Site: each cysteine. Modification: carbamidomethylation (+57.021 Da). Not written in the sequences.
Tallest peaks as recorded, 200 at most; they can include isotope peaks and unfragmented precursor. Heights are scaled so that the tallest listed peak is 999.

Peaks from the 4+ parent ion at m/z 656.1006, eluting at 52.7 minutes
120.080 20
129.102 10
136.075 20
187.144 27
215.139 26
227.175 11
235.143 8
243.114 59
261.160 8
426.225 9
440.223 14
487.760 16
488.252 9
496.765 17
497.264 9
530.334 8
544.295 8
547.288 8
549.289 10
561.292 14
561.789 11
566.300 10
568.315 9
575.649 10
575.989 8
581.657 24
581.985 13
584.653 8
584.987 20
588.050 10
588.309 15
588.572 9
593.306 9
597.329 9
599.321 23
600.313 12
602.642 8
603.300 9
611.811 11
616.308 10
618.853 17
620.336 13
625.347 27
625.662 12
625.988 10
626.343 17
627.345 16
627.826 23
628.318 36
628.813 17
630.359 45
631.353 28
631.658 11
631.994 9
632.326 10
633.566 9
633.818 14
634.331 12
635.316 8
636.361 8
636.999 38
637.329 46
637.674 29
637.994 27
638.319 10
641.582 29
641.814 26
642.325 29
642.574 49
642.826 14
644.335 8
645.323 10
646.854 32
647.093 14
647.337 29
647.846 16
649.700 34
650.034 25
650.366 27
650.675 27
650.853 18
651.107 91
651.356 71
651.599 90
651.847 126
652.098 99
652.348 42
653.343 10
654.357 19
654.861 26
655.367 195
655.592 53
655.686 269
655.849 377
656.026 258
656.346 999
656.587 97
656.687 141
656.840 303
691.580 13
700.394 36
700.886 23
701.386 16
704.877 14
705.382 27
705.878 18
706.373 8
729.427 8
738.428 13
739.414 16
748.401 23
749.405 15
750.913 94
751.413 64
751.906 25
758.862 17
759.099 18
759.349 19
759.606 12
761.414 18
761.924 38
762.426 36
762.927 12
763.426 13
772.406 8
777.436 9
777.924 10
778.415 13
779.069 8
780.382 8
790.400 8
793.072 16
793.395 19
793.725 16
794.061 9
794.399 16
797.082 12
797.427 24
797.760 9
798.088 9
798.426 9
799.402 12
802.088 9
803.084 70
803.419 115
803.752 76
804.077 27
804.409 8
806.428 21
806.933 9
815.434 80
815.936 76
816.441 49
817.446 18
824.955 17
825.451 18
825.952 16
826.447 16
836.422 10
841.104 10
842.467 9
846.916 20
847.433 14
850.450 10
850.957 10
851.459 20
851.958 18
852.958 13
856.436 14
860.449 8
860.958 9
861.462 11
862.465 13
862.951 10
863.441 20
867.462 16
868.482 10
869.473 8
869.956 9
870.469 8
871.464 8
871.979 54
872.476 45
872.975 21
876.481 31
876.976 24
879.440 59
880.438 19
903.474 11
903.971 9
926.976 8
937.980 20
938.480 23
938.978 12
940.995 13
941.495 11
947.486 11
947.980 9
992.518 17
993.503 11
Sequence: TLYRDVMLETYGHLLSVGNQIAK (high, 99%)
Calculated mass: 2620.3683 Da
Precursor error: +1.9 ppm
Intensity explained: 25%
Bonds covered: 12 of 22
Observed mass: 2620.373 Da
Residues whose order the peaks leave open: T1-L2, Y3-V6, G12-L14, G18-I21, A22-K23
Peak annotations:
m/z 651.847: precursor-NH3++++
m/z 803.419: y21+++ iso1
m/z 652.098: precursor-NH3++++ iso1
m/z 750.913: y14++
m/z 651.599: precursor-H2O++++
m/z 815.434: y15++
m/z 815.936: y15++ iso1
m/z 803.752: y21+++ iso2
m/z 803.084: y21+++
m/z 751.413: y14++ iso1
m/z 879.440: b7
m/z 871.979: y16++
m/z 816.441: y15++ iso2
m/z 872.476: y16++ iso1
m/z 630.359: y6
m/z 652.348: precursor-NH3++++ iso2
m/z 700.394: y13++
m/z 187.144: a2
m/z 215.139: b2
m/z 581.657: y16+++
m/z 748.401: b6
m/z 938.480: b16-H2O++ iso1
m/z 806.428: y15-H2O++
m/z 872.975: y16++ iso2
m/z 846.916: b14++
m/z 136.075: Imm-Y
m/z 937.980: b16-H2O++
m/z 880.438: b7 iso1
m/z 618.853: y12++
m/z 496.765: b8++
m/z 992.518: b8
m/z 487.760: b8-H2O++
m/z 749.405: b6 iso1
m/z 561.292: b9++
m/z 440.223: b7++
m/z 938.978: b16-H2O++ iso2
m/z 561.789: b9++ iso1
m/z 631.658: b16+++
m/z 903.474: b15++
m/z 611.811: b10++
m/z 632.326: b16+++ iso2
m/z 129.102: y1-H2O
m/z 802.088: b21+++
m/z 631.994: b16+++ iso1
m/z 488.252: b8-NH3++
m/z 806.933: y15-H2O++ iso1
m/z 497.264: b8++ iso1
m/z 603.300: b10-NH3++
m/z 903.971: b15++ iso1
m/z 729.427: y7
m/z 602.642: b15+++

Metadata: How were the ions fragmented? By HCD. Sample: chemically synthesised peptides.